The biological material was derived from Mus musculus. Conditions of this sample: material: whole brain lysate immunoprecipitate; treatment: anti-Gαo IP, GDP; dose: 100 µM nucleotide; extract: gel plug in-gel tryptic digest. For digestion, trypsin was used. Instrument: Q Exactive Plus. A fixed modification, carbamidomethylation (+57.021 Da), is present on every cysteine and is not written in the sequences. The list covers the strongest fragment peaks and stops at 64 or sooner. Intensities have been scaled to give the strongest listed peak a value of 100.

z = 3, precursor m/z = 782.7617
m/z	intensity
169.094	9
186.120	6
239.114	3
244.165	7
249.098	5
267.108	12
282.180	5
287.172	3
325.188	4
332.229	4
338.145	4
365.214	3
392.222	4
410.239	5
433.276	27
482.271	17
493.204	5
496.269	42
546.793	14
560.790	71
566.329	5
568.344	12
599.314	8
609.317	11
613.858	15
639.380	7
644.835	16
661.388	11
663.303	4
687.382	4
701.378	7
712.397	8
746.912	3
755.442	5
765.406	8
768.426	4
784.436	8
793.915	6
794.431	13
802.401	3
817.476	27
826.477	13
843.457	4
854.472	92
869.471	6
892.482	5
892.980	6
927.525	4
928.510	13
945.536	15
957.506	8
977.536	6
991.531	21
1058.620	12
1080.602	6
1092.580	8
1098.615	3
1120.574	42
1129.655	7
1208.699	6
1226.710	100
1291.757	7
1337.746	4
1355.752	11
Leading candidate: RLEAELAAHEPAIQGVLDTGKK
Estimated confidence: confident, 99%
Modified residues: none
Molecular formula: C102H172N30O33
Calculated monoisotopic mass: 2345.2703 Da
Matched intensity: 80%
Backbone bonds with an ion: 14 of 21
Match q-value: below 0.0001
Organism: Mus musculus
Neutral mass: 2345.263 Da
What each peak is:
239.114 int HE-CO
249.098 int HE-H2O
267.108 int HE
282.180 int PAI
287.172 int TGK
332.229 y3
338.145 int AHE
392.222 b7++
410.239 int PAIQ
433.276 y4
496.269 b9++
560.790 b10++
566.329 int PAIQGV
599.314 b5
609.317 b11++
613.858 y12++
644.835 b12++
661.388 y6
701.378 b13++
712.397 b6
746.912 y14++
765.406 b14++
793.915 b15++
817.476 y8
826.477 a8
843.457 b16++
854.472 b8
927.525 y9-H2O
928.510 y9-NH3
945.536 y9
957.506 b18++
991.531 b9
1058.620 y10
1092.580 a10
1120.574 b10
1129.655 y11
1208.699 y12-H2O
1226.710 y12
1337.746 y13-H2O
1355.752 y13